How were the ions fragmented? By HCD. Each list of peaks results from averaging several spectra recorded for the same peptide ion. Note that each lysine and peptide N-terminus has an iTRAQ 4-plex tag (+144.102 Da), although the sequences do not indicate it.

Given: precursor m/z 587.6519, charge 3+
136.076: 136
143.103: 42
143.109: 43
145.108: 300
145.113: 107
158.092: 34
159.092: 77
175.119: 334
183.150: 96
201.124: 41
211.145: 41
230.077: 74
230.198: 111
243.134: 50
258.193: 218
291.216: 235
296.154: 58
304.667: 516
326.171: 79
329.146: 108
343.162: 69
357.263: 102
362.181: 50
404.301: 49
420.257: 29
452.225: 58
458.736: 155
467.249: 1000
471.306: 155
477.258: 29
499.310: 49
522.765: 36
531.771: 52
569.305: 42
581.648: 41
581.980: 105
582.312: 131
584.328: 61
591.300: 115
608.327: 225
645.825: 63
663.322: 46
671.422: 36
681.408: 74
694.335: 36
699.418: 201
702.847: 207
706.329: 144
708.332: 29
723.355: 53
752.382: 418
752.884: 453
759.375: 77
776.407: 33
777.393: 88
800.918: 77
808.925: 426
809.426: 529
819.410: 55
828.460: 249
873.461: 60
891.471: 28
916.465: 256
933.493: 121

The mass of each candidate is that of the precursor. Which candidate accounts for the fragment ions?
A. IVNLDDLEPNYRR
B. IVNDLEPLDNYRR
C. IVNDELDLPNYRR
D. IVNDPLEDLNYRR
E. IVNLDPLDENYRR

B fits best.

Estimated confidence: 0.99
Ion assignments:
- imm. Y, 136.076
- tag ion, 145.108
- y1-NH3+, 158.092
- y1+, 175.119
- internal PL-CO, 183.150
- internal PL, 211.145
- internal ND, 230.077
- a1+, 230.198
- internal LE, 243.134
- b1+, 258.193
- y4-NH3++, 296.154
- y4++, 304.667
- internal PLD, 326.171
- internal VND, 329.146
- internal NDL, 343.162
- b2+, 357.263
- y5++, 362.181
- y7-NH3++, 458.736
- y7++, 467.249
- b3+, 471.306
- y3-NH3+, 477.258
- y8-H2O++, 522.765
- y8++, 531.771
- b4-NH3+, 569.305
- precursor-H2O+++, 581.648
- precursor-NH3+++, 581.980
- precursor-NH3+++ 13C, 582.312
- y4-NH3+, 591.300
- y4+, 608.327
- y10++, 645.825
- a5+, 671.422
- b5-H2O+, 681.408
- y11-NH3++, 694.335
- b5+, 699.418
- y11++, 702.847
- y5-NH3+, 706.329
- y5+, 723.355
- y12++, 752.382
- y12++ 13C, 752.884
- internal PLDNYR, 759.375
- y6-NH3+, 819.410
- b6+, 828.460
- y7-NH3+, 916.465
- y7+, 933.493